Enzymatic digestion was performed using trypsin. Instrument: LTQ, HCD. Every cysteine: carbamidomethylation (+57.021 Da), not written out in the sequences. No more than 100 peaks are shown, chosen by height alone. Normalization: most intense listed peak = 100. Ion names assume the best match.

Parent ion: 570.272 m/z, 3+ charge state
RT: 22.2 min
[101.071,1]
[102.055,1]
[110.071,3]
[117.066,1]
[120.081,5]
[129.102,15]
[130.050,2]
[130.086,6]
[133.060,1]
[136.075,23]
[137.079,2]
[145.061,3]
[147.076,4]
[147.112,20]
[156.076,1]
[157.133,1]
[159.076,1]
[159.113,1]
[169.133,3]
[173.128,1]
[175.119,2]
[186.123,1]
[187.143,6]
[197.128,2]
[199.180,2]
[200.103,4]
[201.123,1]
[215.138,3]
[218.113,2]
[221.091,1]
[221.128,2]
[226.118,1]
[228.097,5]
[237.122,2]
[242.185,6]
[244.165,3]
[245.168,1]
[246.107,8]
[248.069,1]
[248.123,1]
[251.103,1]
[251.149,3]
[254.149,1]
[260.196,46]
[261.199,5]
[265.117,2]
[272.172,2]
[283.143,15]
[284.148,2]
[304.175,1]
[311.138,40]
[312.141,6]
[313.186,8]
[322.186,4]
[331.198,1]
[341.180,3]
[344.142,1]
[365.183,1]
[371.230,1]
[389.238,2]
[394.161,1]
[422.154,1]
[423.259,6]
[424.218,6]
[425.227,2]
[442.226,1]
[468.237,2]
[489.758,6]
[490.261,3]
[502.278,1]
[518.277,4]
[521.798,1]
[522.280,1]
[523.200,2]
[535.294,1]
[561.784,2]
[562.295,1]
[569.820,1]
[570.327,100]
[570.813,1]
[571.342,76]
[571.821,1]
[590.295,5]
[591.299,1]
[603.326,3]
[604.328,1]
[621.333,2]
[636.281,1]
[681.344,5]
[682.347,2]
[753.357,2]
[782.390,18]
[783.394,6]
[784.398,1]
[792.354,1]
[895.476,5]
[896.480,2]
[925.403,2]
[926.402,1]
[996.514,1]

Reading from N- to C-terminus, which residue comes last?
Residue: lysine (K).

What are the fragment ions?
ion	m/z
y_1 +K	147.11
y_3 +SM	365.18
y_5 +PQ	590.30
y_6 +Y	753.36
y_8 +GD	925.40
b_2 +HL	251.15
b_3 +A	322.19
b_6 +PTT	621.33
y_1-H2O	129.10
y_1-NH3	130.09
b_3-H2O	304.18
b_5-H2O	502.28
b_6-H2O	603.33
Q immonium	101.07
H immonium	110.07
Y immonium	136.08
Y immonium 13C	137.08
y_5 13C	591.30
b_6-H2O 13C	604.33
y_8 13C	926.40

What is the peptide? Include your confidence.
HLAPTTYGDYPQSMK (0.99)

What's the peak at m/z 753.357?
The identity of the m/z 753.357 peak is y_6: the last 6 residues (YPQSMK), charge 1+.

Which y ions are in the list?
y1, y3, y5, y6 and y8.

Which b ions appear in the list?
b2, b3 and b6.